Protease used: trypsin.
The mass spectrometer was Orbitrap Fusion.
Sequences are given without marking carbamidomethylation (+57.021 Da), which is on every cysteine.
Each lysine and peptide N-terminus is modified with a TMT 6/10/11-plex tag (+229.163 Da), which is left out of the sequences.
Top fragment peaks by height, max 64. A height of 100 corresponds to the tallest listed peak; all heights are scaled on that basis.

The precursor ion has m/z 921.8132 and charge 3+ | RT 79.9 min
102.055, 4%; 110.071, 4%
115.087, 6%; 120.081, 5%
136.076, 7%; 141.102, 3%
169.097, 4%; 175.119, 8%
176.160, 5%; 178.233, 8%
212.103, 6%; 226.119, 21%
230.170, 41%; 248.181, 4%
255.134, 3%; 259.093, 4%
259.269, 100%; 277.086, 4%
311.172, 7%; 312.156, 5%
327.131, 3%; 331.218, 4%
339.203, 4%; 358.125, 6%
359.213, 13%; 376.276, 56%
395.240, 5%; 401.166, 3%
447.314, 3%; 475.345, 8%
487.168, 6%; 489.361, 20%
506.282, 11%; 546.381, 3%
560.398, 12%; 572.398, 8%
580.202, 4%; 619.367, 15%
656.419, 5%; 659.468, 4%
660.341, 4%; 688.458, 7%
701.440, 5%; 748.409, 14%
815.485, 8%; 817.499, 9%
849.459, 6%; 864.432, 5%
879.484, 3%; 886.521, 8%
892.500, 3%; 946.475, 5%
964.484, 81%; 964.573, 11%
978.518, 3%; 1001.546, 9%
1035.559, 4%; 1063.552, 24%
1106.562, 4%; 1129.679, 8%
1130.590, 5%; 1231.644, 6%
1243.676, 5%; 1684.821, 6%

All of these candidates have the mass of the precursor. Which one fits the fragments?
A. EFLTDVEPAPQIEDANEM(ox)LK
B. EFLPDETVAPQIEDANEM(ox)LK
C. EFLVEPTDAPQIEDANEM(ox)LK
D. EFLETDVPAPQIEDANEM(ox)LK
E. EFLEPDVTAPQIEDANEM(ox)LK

The answer is EFLETDVPAPQIEDANEM(ox)LK, option D.

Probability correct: 99%
Annotated peaks: 102.06 = Imm-E, 120.08 = Imm-F, 230.17 = tag ion, 312.16 = int DVP, 331.22 = a(1), 339.20 = int PQI, 359.21 = b(1), 376.28 = y(1), 489.36 = y(2), 506.28 = b(2), 572.40 = y(3)-CH4SO, 619.37 = b(3), 701.44 = y(4)-CH4SO, 748.41 = b(4), 815.49 = y(5)-CH4SO, 849.46 = b(5), 879.48 = y(5), 886.52 = y(6)-CH4SO, 946.48 = b(6)-H2O, 964.48 = b(6), 1001.55 = y(7)-CH4SO, 1035.56 = a(7), 1063.55 = b(7), 1130.59 = y(8)-CH4SO, 1231.64 = b(9), 1243.68 = y(9)-CH4SO